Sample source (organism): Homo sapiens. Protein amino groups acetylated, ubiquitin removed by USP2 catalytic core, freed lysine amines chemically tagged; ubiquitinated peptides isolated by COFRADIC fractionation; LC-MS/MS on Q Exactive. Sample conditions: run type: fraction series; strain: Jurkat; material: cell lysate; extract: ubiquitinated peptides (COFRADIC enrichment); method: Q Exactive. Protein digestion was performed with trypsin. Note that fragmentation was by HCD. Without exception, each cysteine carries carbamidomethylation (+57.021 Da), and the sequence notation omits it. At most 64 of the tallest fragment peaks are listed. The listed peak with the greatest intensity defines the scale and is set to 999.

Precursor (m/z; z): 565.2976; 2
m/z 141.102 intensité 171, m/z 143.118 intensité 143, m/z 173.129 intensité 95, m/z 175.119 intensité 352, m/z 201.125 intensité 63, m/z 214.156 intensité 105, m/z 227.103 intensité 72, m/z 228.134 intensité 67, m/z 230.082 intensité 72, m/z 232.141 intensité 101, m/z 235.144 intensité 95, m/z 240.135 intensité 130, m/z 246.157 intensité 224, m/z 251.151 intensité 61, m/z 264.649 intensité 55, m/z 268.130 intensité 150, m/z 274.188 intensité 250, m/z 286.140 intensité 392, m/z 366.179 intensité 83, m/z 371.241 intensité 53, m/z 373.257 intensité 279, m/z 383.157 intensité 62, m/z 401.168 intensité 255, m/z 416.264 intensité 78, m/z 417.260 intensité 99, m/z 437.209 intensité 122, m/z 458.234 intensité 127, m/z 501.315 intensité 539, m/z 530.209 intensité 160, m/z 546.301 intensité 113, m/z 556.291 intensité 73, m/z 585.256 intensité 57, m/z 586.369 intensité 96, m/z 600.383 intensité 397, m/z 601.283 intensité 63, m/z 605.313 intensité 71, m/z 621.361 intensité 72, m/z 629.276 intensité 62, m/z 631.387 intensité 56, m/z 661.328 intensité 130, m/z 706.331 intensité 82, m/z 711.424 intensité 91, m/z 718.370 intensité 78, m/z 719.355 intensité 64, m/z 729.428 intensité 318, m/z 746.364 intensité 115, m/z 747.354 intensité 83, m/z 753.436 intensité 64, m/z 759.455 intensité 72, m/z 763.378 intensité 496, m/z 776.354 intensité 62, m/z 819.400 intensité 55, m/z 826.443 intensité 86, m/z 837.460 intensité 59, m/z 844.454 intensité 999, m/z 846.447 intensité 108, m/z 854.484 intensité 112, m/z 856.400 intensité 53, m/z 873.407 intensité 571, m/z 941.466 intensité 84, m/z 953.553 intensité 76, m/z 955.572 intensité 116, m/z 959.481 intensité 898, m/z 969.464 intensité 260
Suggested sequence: (ac)-KDDEVQVVR - confident
Mods: acetylation on the N-terminus
Elemental formula: C47H80N14O18
Mass error: +2.8 ppm
Intensity explained: 53%
Peak assignments: 143.118 [a1], 175.119 [y1], 228.134 [int(VQ)], 268.130 [b2-H2O], 274.188 [y2], 286.140 [b2], 373.257 [y3], 383.157 [b3-H2O], 401.168 [b3], 501.315 [y4], 530.209 [b4], 556.291 [p-H2O²⁺], 600.383 [y5], 601.283 [a5], 629.276 [b5], 729.428 [y6], 826.443 [y7-H2O], 844.454 [y7], 856.400 [b7], 941.466 [y8-H2O], 959.481 [y8]